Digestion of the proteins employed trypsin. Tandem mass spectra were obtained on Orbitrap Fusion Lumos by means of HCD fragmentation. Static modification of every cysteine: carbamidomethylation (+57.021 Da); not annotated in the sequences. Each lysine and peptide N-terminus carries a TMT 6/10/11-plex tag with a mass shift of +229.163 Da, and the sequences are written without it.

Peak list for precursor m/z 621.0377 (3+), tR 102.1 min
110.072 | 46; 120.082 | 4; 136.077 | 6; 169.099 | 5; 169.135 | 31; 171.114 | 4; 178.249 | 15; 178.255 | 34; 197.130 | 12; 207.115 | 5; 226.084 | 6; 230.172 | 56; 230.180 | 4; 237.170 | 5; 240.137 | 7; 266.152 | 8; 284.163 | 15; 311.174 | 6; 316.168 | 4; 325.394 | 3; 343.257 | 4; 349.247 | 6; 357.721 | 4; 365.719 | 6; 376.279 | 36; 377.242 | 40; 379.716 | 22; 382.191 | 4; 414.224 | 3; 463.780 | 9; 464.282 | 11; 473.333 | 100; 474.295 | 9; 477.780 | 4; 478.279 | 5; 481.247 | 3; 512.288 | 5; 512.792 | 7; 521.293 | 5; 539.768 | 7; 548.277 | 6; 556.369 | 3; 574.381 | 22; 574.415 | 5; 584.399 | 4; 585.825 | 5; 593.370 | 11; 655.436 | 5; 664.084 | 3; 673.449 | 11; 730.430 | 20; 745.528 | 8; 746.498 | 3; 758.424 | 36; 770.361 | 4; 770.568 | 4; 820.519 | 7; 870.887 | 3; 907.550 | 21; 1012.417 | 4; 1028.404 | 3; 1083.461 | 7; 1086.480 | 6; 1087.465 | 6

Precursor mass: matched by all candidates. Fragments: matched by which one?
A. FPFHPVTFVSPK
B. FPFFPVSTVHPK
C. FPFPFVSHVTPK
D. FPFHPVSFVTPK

Option D, FPFHPVSFVTPK. b and y ions that find a matching peak: 9 for A, 5 for B, 7 for C and 13 for D.

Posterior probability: 0.99
Annotated peaks:
- immonium H, 110.072
- immonium F, 120.082
- int PV-CO, 169.135
- int PV, 197.130
- tag ion, 230.172
- y2(2+), 237.170
- int PVS-H2O, 266.152
- int PVS, 284.163
- a1, 349.247
- y1, 376.279
- b1, 377.242
- b4(2+), 379.716
- int PFH, 382.191
- y2, 473.333
- b2, 474.295
- b6(2+), 477.780
- b7-H2O(2+), 512.288
- b7(2+), 521.293
- y3-H2O, 556.369
- y3, 574.381
- b8-H2O(2+), 585.825
- a3, 593.370
- y4-H2O, 655.436
- y4, 673.449
- a4, 730.430
- b4, 758.424
- y5, 820.519
- y6, 907.550